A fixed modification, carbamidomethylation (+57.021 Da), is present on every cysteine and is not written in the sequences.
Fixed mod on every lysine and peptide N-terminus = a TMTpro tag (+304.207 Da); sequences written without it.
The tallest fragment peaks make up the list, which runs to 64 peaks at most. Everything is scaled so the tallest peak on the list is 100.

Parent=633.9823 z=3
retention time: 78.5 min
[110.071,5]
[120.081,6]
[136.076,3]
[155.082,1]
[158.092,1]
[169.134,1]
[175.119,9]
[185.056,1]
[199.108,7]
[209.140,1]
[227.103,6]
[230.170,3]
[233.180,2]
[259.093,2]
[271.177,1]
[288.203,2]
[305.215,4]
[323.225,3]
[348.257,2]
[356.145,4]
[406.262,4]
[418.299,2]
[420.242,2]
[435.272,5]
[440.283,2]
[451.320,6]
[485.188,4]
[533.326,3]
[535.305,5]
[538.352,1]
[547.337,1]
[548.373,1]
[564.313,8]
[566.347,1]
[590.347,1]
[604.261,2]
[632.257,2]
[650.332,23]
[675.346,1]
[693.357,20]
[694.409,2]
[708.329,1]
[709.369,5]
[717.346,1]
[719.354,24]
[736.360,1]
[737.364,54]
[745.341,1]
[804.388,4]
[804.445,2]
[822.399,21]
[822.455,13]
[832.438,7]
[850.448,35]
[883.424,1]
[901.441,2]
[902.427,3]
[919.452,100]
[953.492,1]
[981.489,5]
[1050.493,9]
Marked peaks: 175.119 is y1, 288.203 is y2, 435.272 is y3, 564.313 is y4, 693.357 is y5, 822.399 is y6, 919.452 is y7, 1050.493 is y8, 406.262 is b1, 535.305 is b2, 650.332 is b3, 737.364 is b4, 850.448 is b5, 981.489 is b6, 158.092 is y1-17, 271.177 is y2-17, 675.346 is y5-18, 804.388 is y6-18, 901.441 is y7-18, 902.427 is y7-17, 719.354 is b4-18, 832.438 is b5-18, 709.369 is a4, 822.455 is a5, 953.492 is a6, 199.108 is internal PE-28, 227.103 is internal PE, 259.093 is internal EE, 356.145 is internal PEE, 485.188 is internal PEEE, 632.257 is internal PEEEF, 745.341 is internal PEEEFL, 120.081 is imm(F), 305.215 is whole tag
Interpretation: TEDSLMPEEEFLR (confident)
Modifications: only the fixed ones
Elemental formula: C76[13C]7H131N17[15N]2O29S
Calculated monoisotopic mass: 1898.9256 Da
Matched intensity: 88%
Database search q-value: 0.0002
From protein: Splicing factor 3A subunit 1 (Sf3a1, D3ZQM0)
Position in protein: 685-697

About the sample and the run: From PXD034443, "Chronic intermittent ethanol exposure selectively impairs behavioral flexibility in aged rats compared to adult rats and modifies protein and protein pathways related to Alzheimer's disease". This sample is of Rattus norvegicus origin. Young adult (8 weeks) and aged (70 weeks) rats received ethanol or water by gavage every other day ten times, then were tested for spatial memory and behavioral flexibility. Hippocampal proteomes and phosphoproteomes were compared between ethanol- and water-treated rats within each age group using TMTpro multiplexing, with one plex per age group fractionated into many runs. Experimental condition: material: hippocampus; time: aged (70 weeks old at start); tmt mix: ethanol gavage and water gavage rats; fraction: 7. Cleavage enzyme: trypsin. Instrument used: Q Exactive HF.